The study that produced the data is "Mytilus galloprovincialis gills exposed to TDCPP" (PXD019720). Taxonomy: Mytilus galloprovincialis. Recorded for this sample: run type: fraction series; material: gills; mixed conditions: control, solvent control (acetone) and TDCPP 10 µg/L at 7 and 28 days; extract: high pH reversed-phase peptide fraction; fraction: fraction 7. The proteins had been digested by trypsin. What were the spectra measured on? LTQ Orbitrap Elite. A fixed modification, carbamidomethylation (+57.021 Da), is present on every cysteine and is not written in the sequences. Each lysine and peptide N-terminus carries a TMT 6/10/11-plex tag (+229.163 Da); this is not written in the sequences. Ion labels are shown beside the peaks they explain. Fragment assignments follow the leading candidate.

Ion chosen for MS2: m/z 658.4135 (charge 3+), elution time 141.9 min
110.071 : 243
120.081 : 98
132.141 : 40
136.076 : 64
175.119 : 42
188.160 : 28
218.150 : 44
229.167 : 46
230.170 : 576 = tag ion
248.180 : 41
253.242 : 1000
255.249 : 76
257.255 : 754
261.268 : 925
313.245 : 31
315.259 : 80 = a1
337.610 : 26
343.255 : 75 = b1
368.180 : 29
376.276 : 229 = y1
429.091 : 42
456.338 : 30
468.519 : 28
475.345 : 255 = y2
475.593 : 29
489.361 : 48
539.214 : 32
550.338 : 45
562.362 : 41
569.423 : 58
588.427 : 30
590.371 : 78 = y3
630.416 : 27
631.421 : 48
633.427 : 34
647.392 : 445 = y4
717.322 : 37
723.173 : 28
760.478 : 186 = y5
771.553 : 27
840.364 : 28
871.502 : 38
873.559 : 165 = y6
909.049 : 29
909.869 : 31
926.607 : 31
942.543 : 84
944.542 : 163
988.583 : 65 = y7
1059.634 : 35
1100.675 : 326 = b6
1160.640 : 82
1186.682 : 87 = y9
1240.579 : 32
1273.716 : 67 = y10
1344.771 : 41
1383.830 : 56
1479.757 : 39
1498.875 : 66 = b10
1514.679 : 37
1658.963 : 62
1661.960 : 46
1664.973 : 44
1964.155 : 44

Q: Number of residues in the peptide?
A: 12 amino acid residues.

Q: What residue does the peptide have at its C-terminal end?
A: That is lysine (K).

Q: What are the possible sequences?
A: IKSPTDILGDVK
Probability correct: 99%
Lower-ranked matches: none found

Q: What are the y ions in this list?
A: y1, y2, y3, y4, y5, y6, y7, y9 and y10.